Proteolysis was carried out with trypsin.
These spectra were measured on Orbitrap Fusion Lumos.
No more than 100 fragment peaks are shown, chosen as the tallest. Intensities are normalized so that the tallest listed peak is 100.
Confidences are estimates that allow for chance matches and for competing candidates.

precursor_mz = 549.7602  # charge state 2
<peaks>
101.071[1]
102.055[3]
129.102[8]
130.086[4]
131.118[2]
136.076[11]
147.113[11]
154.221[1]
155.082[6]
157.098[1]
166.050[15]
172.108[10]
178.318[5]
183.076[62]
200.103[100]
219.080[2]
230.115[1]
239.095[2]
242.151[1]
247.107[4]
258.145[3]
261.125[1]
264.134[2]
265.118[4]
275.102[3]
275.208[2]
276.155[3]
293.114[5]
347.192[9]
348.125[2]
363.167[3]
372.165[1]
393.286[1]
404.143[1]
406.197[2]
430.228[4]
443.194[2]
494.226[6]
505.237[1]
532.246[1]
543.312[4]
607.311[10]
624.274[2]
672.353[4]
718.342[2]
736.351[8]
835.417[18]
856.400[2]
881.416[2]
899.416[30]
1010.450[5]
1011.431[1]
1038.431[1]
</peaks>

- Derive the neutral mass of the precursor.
  1097.506 Da, the result of (m/z minus 1.00728) times 2.

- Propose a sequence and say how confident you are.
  {"AQYELM[Oxidation]AEK": "99%"}

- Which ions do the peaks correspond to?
  101.071 (Imm-Q), 102.055 (Imm-E), 129.102 (y1-H2O), 130.086 (y1-NH3), 136.076 (Imm-Y), 147.113 (y1), 172.108 (a2), 183.076 (b2-NH3), 200.103 (b2), 219.080 (int(M[Oxidation]A)), 258.145 (y2-H2O), 261.125 (int(LM[Oxidation])), 265.118 (int(YE-CO)), 275.102 (int(YE-H2O)), 276.155 (y2), 293.114 (int(YE)), 347.192 (y3), 348.125 (int(M[Oxidation]AE)), 363.167 (b3), 406.197 (int(YEL)), 430.228 (y4-CH4SO), 494.226 (y4), 505.237 (y8-H2O²⁺), 543.312 (y5-CH4SO), 607.311 (y5), 672.353 (y6-CH4SO), 718.342 (y6-H2O), 736.351 (y6), 835.417 (y7-CH4SO), 899.416 (y7), 1010.450 (y8-NH3)

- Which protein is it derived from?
  Keratin, type I cytoskeletal 19 (krt19.S, Q05AX6), residues 293 to 301; it is shared, with other genes numbering 1.